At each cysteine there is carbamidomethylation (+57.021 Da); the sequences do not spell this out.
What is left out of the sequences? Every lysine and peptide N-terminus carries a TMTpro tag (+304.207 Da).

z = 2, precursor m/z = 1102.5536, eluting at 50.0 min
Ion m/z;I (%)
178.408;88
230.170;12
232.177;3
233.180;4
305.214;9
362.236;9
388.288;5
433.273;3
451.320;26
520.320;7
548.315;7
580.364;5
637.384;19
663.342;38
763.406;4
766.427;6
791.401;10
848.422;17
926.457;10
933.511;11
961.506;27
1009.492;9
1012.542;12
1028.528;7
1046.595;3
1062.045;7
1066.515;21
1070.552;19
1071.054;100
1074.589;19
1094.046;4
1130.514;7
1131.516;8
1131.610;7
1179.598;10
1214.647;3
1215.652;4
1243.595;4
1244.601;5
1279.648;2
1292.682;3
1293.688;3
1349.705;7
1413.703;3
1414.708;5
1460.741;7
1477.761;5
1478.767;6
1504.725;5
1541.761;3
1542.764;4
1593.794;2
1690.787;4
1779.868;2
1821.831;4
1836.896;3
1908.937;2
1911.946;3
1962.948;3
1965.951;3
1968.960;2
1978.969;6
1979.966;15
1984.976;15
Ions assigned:
451.320: y1 +K
580.364: y2 +E
637.384: y3 +G
766.427: y4 +E
926.457: y5 +C
1130.514: y7 +GM[+15.9949]
1243.595: y8 +L
1413.703: y10 +GL
1541.761: y11 +Q
362.236: b1 +G
548.315: b2 +W
663.342: b3 +D
791.401: b4 +Q
848.422: b5 +G
961.506: b6 +L
1074.589: b7 +L
1131.610: b8 +G
1009.492: y6-CH4SO
1066.515: y7-CH4SO
1179.598: y8-CH4SO
1292.682: y9-CH4SO
1349.705: y10-CH4SO
1477.761: y11-CH4SO
1214.647: b9-CH4SO
520.320: a2
763.406: a4
933.511: a6
1046.595: a7
1070.552: p-CH4SO(2+)
1094.046: p-NH3(2+)
305.214: intact tag
1131.516: y7 13C
1215.652: b9-CH4SO 13C
1244.601: y8 13C
1293.688: y9-CH4SO 13C
1478.767: y11-CH4SO 13C
1542.764: y11 13C
Candidates:
1. GWDQGLLGM[+15.9949]CEGEK - 0.99
Formula: C82[13C]14H152N20[15N]4O30S2; Precursor error: +1.3 ppm; Bonds covered: 13 of 13; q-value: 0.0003; Protein match: Peptidyl-prolyl cis-trans isomerase FKBP2 (FKBP2, P26885); Protein's organism: Homo sapiens; Neutral mass: 2203.093 Da; Stretches of unproven order: none

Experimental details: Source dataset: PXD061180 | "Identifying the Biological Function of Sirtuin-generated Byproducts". The sample was prepared from Homo sapiens. Sample details: strain: HCT116; material: cell lysate; extract: soluble fraction after 48-58 °C heat gradient; multiplexed treatments: water control, O-acetyl-ADP-ribose, ADP-ribose, nicotinamide, NAD, AMP (1 mM each). For digestion, trypsin was used. Setup: Orbitrap Fusion Lumos, HCD.